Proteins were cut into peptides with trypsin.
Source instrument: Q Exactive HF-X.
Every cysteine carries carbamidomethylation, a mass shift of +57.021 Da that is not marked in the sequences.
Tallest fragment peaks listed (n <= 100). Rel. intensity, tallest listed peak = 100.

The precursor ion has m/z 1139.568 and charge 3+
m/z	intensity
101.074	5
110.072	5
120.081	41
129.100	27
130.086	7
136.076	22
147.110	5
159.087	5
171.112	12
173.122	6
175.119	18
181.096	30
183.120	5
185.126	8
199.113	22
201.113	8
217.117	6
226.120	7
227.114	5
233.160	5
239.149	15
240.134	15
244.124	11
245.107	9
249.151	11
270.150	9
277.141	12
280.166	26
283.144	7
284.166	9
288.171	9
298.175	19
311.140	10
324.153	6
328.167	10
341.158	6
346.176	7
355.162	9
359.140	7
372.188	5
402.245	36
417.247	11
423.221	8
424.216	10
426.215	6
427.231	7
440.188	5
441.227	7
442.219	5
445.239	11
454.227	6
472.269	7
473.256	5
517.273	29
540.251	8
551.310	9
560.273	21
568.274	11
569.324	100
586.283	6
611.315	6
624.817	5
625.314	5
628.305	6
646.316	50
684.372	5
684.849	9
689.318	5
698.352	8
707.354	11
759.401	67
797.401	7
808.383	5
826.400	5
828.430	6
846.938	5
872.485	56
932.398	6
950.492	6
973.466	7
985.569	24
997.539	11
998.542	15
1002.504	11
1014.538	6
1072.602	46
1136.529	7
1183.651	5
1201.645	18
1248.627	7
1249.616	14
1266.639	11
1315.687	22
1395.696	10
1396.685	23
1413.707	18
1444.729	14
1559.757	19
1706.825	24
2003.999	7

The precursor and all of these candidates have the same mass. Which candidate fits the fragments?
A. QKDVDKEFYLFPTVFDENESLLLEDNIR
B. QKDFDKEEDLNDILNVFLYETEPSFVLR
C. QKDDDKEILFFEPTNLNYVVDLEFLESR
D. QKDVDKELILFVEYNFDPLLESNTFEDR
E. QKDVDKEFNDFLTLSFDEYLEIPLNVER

Option A: QKDVDKEFYLFPTVFDENESLLLEDNIR. Matched fragment ions of the b and y series: 20 for A, 2 for B, 3 for C, 3 for D and 4 for E.

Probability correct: 99%
Peak identities: [(120.081, "b2-H2O++"), (136.076, "imm. Y"), (175.119, "y1+"), (239.149, "b2-H2O+"), (240.134, "b2-NH3+"), (280.166, "internal PTV-H2O"), (283.144, "internal FY-CO"), (298.175, "internal PTV"), (311.140, "internal FY"), (328.167, "internal FPT-H2O"), (346.176, "internal FPT"), (355.162, "b3-NH3+"), (372.188, "b3+"), (402.245, "y3+"), (454.227, "b4-NH3+"), (517.273, "y4+"), (560.273, "internal PTVFD"), (568.274, "b5-H2O+"), (586.283, "b5+"), (624.817, "b10-H2O++"), (625.314, "b10-NH3++"), (628.305, "y5-H2O+"), (646.316, "y5+"), (689.318, "internal PTVFDE"), (698.352, "b11-H2O++"), (707.354, "b11++"), (759.401, "y6+"), (797.401, "b13-H2O++"), (826.400, "b7-NH3+"), (846.938, "b14-H2O++"), (872.485, "y7+"), (973.466, "b8-NH3+"), (985.569, "y8+"), (1002.504, "y17++"), (1072.602, "y9+"), (1136.529, "b9-NH3+"), (1201.645, "y10+"), (1248.627, "b10-H2O+"), (1249.616, "b10-NH3+"), (1266.639, "b10+"), (1315.687, "y11+"), (1395.696, "b11-H2O+"), (1396.685, "b11-NH3+"), (1413.707, "b11+"), (1444.729, "y12+"), (1559.757, "y13+"), (1706.825, "y14+"), (2003.999, "y17+")]